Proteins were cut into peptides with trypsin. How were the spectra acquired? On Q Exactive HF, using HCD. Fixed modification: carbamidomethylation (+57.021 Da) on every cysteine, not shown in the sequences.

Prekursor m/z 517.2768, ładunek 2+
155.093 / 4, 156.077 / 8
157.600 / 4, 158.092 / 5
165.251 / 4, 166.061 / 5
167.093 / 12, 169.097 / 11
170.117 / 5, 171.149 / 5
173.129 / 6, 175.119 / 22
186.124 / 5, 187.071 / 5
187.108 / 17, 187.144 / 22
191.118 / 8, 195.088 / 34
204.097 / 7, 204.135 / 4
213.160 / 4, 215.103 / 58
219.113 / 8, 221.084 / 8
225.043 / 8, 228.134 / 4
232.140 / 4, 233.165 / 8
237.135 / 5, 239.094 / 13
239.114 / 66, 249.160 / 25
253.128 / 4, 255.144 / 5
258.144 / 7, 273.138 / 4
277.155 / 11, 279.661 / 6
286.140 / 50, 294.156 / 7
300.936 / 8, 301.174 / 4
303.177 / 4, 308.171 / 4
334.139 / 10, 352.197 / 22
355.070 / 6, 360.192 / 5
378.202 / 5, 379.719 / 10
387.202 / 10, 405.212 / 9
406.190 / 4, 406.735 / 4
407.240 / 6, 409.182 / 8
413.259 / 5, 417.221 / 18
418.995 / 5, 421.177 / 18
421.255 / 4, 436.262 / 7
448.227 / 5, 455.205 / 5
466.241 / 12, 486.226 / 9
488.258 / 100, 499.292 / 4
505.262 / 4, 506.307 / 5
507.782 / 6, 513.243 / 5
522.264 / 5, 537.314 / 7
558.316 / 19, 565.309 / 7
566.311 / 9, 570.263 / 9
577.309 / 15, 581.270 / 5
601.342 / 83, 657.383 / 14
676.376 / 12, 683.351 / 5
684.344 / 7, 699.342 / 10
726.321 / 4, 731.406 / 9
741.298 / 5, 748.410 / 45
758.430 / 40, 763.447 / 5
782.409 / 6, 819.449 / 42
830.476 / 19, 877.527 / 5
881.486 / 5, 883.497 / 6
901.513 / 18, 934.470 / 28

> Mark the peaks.
488.258 [y5] | 601.342 [y6] | 215.103 [b2] | 286.140 [b3] | 748.410 [y7] | 819.449 [y8] | 934.470 [y9] | 175.119 [y1] | 417.221 [y4] | 187.108 [a2] | 334.139 [DAF internal] | 258.144 [a3] | 158.092 [y1-NH3] | 303.177 [y3] | 301.174 [y6++] | 232.140 [y2]

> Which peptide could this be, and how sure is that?
VDAFIANAGR
Match confidence: 0.99

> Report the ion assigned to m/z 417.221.
At m/z 417.221 the ion is y4, which denotes the last 4 residues (NAGR), charge 1+.